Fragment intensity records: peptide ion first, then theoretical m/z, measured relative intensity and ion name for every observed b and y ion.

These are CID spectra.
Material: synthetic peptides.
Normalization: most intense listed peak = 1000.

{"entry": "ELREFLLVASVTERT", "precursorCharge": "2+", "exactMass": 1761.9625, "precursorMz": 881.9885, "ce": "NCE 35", "mz": [817.467, 822.459, 763.394, 975.547, 862.463, 1235.699, 1364.742, 1088.631, 1000.583, 1071.620, 1487.810, 901.514, 692.357, 760.925, 1257.720, 399.235, 788.430, 1158.652, 276.167, 528.278, 675.346, 744.409, 1358.768, 500.795, 506.257, 605.325], "int": [1000, 340, 110, 100, 80, 80, 80, 70, 60, 60, 60, 50, 40, 40, 40, 30, 30, 30, 20, 20, 20, 20, 20, 10, 10, 10], "ann": ["y14++", "b14++", "y7+", "y9+", "y8+", "y11+", "y12+", "y10+", "b8+", "b9+", "b13+", "b7+", "y6+", "y13++", "b11+", "b3+", "b6+", "b10+", "y2+", "b4+", "b5+", "b13++", "b12+", "b8++", "y4+", "y5+"]}

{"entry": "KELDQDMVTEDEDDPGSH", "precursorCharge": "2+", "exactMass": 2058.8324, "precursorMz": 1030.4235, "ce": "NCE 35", "mz": [1663.664, 397.183, 1101.397, 959.450, 1548.637, 1304.568, 871.306, 1331.506, 729.341, 1189.541, 1200.465, 486.256, 756.279, 1000.349, 512.210, 860.382, 1574.591, 1904.770, 1446.533, 1060.498, 1433.610, 966.376, 614.314, 627.237, 952.889, 1689.618, 901.855, 1802.702], "int": [1000, 630, 320, 280, 200, 170, 150, 150, 130, 120, 120, 110, 100, 90, 80, 80, 70, 70, 60, 50, 50, 30, 20, 20, 20, 20, 10, 10], "ann": ["b14+", "y4+", "y10+", "b8+", "b13+", "b11+", "y8+", "y12+", "b6+", "b10+", "y11+", "b4+", "y7+", "y9+", "y5+", "b7+", "y14+", "b17+", "y13+", "b9+", "b12+", "y17++", "b5+", "y6+", "b17++", "y15+", "y16++", "y16+"]}

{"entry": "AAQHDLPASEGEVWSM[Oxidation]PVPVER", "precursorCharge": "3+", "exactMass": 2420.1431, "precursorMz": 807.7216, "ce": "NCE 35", "mz": [961.441, 696.404, 500.283, 863.380, 930.471, 746.347, 789.863, 653.307, 1116.551, 843.439, 1305.607, 603.773, 636.310, 844.901, 1124.023, 1059.502, 1206.539, 558.779, 893.427, 608.313, 1020.474, 599.351, 422.223, 701.345, 1491.686, 304.162, 348.706, 465.739, 733.363, 765.867, 891.432, 911.907, 1077.496, 1215.619, 367.185, 403.230, 539.252, 672.834, 1009.967, 1578.718, 1725.754], "int": [1000, 930, 810, 620, 270, 260, 250, 220, 180, 170, 120, 110, 110, 100, 100, 90, 70, 60, 60, 50, 50, 40, 30, 30, 30, 20, 20, 20, 20, 20, 20, 20, 20, 20, 10, 10, 10, 10, 10, 10, 10], "ann": ["b18++", "y6+", "y4+", "b16++", "y8+", "b14++", "b15++", "b13++", "y9+", "y7+", "b13+", "b12++", "b6+", "y15++", "b21++", "b20++", "b12+", "y9++", "y16++", "y10++", "b10+", "y5+", "y7++", "y12++", "b14+", "y2+", "y6++", "y8++", "b7+", "y13++", "b9+", "b17++", "b11+", "y10+", "b7++", "y3+", "b11++", "y11++", "b19++", "b15+", "b16+"]}

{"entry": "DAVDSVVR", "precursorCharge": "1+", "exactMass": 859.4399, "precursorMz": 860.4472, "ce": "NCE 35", "mz": [745.420, 460.288, 575.315, 587.267, 373.256, 401.167, 488.199, 674.383, 286.140, 686.336], "int": [1000, 740, 30, 30, 20, 20, 20, 20, 10, 10], "ann": ["y7+", "y4+", "y5+", "b6+", "y3+", "b4+", "b5+", "y6+", "b3+", "b7+"]}

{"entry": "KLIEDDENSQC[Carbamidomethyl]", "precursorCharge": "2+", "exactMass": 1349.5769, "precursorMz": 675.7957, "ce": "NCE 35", "mz": [1172.543, 957.452, 1044.484, 996.321, 843.409, 355.270, 599.340, 484.313, 867.279, 714.367, 394.139, 508.182, 307.107, 522.746, 586.775, 752.252, 637.225, 1109.405, 242.186, 479.230], "int": [1000, 310, 300, 240, 210, 170, 130, 120, 110, 100, 90, 90, 80, 80, 80, 60, 50, 50, 20, 20], "ann": ["b10+", "b8+", "b9+", "y8+", "b7+", "b3+", "b5+", "b4+", "y7+", "b6+", "y3+", "y4+", "y2+", "b9++", "b10++", "y6+", "y5+", "y9+", "b2+", "b8++"]}

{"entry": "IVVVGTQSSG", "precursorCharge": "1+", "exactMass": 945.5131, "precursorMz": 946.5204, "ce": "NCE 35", "mz": [635.299, 697.424, 784.456, 734.368, 871.488, 536.231, 569.366, 468.318, 411.297, 479.210, 312.228, 378.162, 833.436], "int": [1000, 880, 740, 670, 450, 330, 210, 160, 80, 70, 40, 40, 10], "ann": ["y7+", "b7+", "b8+", "y8+", "b9+", "y6+", "b6+", "b5+", "b4+", "y5+", "b3+", "y4+", "y9+"]}

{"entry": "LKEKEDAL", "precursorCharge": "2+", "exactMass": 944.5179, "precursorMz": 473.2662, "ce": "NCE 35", "mz": [704.346, 407.719, 416.724, 242.186, 814.430, 575.304, 743.393, 371.229, 832.441, 203.139, 372.200, 447.209, 499.324, 628.366, 318.166], "int": [1000, 580, 580, 210, 200, 150, 130, 110, 90, 70, 70, 40, 40, 40, 10], "ann": ["y6+", "b7++", "y7++", "b2+", "b7+", "y5+", "b6+", "b3+", "y7+", "y2+", "b6++", "y4+", "b4+", "b5+", "y3+"]}

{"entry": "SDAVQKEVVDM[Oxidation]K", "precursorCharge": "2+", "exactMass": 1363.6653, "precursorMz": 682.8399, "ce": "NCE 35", "mz": [581.810, 1071.532, 294.148, 956.505, 736.355, 864.450, 409.175, 992.508, 274.103, 508.244, 857.436, 373.172, 546.292, 607.312, 758.368, 629.325, 501.230, 639.324, 1218.567, 496.758], "int": [1000, 971, 571, 229, 200, 200, 171, 171, 143, 143, 143, 114, 114, 114, 114, 86, 57, 57, 57, 29], "ann": ["y10++", "b10+", "y2+", "b9+", "y6+", "y7+", "y3+", "y8+", "b3+", "y4+", "b8+", "b4+", "y9++", "y5+", "b7+", "b6+", "b5+", "y11++", "b11+", "y8++"]}

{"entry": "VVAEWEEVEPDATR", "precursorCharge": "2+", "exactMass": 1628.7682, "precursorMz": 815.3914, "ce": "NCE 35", "mz": [559.283, 688.326, 1071.499, 942.457, 1045.480, 916.437, 787.394, 843.388, 1231.559, 714.346, 585.303, 716.323, 347.204, 1431.639, 399.224, 1360.602, 616.283, 276.167, 462.231, 1354.616, 1455.664, 270.181, 680.804, 765.857], "int": [1000, 710, 530, 390, 280, 270, 260, 210, 190, 120, 80, 70, 60, 60, 50, 40, 30, 20, 20, 20, 20, 10, 10, 10], "ann": ["y5+", "y6+", "b9+", "b8+", "y9+", "y8+", "y7+", "b7+", "y10+", "b6+", "b5+", "y12++", "y3+", "y12+", "b4+", "y11+", "y10++", "y2+", "y4+", "b12+", "b13+", "b3+", "y11++", "y13++"]}

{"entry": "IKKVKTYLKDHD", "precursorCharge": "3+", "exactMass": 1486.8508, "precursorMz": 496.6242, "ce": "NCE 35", "mz": [623.843, 687.891, 627.310, 242.186, 446.214, 559.796, 299.226, 469.350, 597.445, 235.178, 487.823, 510.261, 891.421, 370.281, 551.871, 609.384, 1019.516], "int": [1000, 240, 200, 80, 70, 70, 50, 50, 50, 30, 30, 30, 30, 10, 10, 10, 10], "ann": ["y10++", "y11++", "y5+", "b2+", "y7++", "y9++", "b5++", "b4+", "b5+", "b4++", "b8++", "y8++", "y7+", "b3+", "b9++", "b10++", "y8+"]}